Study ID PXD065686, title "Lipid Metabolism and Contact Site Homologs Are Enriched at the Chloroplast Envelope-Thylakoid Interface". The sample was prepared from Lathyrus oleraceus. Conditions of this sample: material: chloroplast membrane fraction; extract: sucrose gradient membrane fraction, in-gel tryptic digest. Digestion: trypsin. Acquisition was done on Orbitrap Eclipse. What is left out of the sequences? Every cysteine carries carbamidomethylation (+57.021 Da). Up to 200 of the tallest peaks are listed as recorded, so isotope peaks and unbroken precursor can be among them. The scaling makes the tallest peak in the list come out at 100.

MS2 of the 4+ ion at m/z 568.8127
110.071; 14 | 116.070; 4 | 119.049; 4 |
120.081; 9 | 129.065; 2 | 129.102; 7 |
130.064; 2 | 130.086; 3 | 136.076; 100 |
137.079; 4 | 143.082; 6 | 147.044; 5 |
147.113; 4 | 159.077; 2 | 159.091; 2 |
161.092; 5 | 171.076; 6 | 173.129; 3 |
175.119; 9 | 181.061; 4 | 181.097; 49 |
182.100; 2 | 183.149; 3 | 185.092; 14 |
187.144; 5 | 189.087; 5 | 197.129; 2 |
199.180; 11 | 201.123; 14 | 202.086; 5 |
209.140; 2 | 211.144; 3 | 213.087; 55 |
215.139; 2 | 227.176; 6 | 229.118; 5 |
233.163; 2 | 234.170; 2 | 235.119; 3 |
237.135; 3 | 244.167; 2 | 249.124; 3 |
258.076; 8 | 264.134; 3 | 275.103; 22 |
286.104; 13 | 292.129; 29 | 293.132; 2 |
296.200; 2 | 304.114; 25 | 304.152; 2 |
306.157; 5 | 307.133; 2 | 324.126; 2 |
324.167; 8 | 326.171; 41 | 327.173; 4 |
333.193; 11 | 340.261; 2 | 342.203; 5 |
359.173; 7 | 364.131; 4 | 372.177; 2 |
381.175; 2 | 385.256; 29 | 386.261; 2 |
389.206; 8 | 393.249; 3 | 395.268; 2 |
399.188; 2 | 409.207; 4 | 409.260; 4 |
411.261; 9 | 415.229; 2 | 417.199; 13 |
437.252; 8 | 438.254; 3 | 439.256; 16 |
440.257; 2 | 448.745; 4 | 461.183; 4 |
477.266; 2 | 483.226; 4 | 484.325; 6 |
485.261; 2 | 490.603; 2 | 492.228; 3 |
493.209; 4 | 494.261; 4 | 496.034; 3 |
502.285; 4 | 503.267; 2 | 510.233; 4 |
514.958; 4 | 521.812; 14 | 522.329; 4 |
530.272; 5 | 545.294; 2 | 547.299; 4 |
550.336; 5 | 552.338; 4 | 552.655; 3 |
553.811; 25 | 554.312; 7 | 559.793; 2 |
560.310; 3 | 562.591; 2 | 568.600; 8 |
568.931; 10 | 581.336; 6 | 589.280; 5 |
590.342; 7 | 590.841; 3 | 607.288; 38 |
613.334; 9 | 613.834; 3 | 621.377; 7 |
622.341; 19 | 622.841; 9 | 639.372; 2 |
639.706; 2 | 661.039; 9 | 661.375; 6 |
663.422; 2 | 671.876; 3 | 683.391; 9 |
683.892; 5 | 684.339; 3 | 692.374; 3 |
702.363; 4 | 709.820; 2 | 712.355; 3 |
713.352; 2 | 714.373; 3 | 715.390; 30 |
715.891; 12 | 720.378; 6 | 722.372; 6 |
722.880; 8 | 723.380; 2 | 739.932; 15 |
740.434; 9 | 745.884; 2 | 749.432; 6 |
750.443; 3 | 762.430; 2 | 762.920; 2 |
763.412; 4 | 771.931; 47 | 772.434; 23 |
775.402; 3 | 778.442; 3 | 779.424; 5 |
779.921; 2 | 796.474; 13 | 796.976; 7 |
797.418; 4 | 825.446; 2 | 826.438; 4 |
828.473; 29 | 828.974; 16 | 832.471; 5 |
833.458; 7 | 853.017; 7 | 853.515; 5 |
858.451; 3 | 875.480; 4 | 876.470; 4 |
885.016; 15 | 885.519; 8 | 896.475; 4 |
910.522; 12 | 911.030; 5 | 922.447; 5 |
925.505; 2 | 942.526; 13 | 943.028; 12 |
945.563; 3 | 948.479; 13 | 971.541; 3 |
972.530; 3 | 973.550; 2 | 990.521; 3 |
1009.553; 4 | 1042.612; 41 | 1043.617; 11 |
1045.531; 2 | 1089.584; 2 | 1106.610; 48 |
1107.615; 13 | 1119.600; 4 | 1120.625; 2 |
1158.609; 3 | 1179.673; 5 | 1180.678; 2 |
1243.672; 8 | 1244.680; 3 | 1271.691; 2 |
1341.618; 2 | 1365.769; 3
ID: YQPDIIISVHPLM[Oxidation]QHVPLR, secure, 99%
Mods: oxidation on M13
Chemical formula: C104H166N28O27S
Theoretical neutral mass: 2271.2198 Da
Mass error: +0.8 ppm
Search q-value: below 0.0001
Protein: monogalactosyldiacylglycerol synthase (KIW84_060695, A0A9D4W2X5)
Location: 244-262
Residues the ladder does not order: Y1-Q2, P17-L18
Ions assigned:
Imm-H 110.071
Imm-Y 136.076
Imm-Y M+1 137.079
internal IS-CO 173.129
y1+ 175.119
internal PL-CO 183.149
internal PD-CO 185.092
internal VP 197.129
internal II-CO 199.180
internal IS 201.123
internal VH-CO 209.140
internal PL 211.144
internal PD 213.087
internal II 227.176
internal DI 229.118
internal HP 235.119
internal VH 237.135
a2+ 264.134
b2-NH3+ 275.103
b2+ 292.129
b2+ M+1 293.132
internal SVH-H2O 306.157
internal SVH 324.167
internal PDI 326.171
internal PDI M+1 327.173
internal III 340.261
internal DII 342.203
y3+ 385.256
y3+ M+1 386.261
y10+++ 415.229
internal ISVH 437.252
internal ISVH M+1 438.254
internal PDII 439.256
internal PDII M+1 440.257
y7++ 448.745
y12+++ 477.266
y4+ 484.325
y17++++ 496.034
y13+++ 514.958
y9-CH4SO++ 521.812
y9-NH3++ 545.294
internal PDIII 552.338
y14+++ 552.655
y9++ 553.811
y9++ M+1 554.312
y15+++ 590.342
y5+ 621.377
y10++ 622.341
y10++ M+1 622.841
internal PDIIIS 639.372
y17+++ 661.039
y17+++ M+1 661.375
y11++ 671.876
y12-CH4SO++ 683.391
y12-CH4SO++ M+1 683.892
y12++ 715.390
y12++ M+1 715.891
y13-CH4SO++ 739.932
y13-CH4SO++ M+1 740.434
y6+ 749.432
y13-H2O++ 762.920
y13-NH3++ 763.412
y13++ 771.931
y13++ M+1 772.434
y14-CH4SO++ 796.474
y14-CH4SO++ M+1 796.976
b7-H2O+ 825.446
b14++ 826.438
y14++ 828.473
y14++ M+1 828.974
y15-CH4SO++ 853.017
y15-CH4SO++ M+1 853.515
y15++ 885.016
y15++ M+1 885.519
y7+ 896.475
y16++ 942.526
y16++ M+1 943.028
y8-CH4SO+ 945.563
y8+ 1009.553
y9-CH4SO+ 1042.612
y9-CH4SO+ M+1 1043.617
y9-NH3+ 1089.584
y9+ 1106.610
y9+ M+1 1107.615
y10-CH4SO+ 1179.673
y10-CH4SO+ M+1 1180.678
y10+ 1243.672
y10+ M+1 1244.680
y12-CH4SO+ 1365.769